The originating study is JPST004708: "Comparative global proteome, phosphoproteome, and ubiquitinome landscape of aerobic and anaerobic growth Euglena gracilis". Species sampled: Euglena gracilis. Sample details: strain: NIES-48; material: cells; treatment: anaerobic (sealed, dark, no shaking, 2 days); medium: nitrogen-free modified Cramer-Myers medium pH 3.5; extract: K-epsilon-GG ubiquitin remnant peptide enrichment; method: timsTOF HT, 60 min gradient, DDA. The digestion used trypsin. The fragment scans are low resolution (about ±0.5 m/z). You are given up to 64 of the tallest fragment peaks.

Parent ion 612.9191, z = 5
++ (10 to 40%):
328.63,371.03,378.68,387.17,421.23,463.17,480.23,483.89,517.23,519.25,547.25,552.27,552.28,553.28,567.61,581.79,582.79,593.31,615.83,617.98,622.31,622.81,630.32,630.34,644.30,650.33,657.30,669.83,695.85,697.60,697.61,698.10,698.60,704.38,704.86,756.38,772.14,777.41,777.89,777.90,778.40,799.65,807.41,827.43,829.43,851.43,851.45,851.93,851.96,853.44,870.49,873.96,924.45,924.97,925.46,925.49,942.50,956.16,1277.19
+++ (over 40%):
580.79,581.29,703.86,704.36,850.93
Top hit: SWLATSHFVLAFFFFVGHLWHAGRAR 90%
Chemical formula: C151H206N40O30 | Monoisotopic mass: 3059.5824 Da | Backbone bonds with an ion: 8 of 25 | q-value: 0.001 | Measured neutral mass: 3059.559 Da
Fragment annotation: 387.17: b3, 483.89: y8^2+, 580.79: y10^2+, 650.33: y6-17, 703.86: y12^2+, 777.41: y13^2+, 850.93: y14^2+, 853.44: y7, 924.97: y15^2+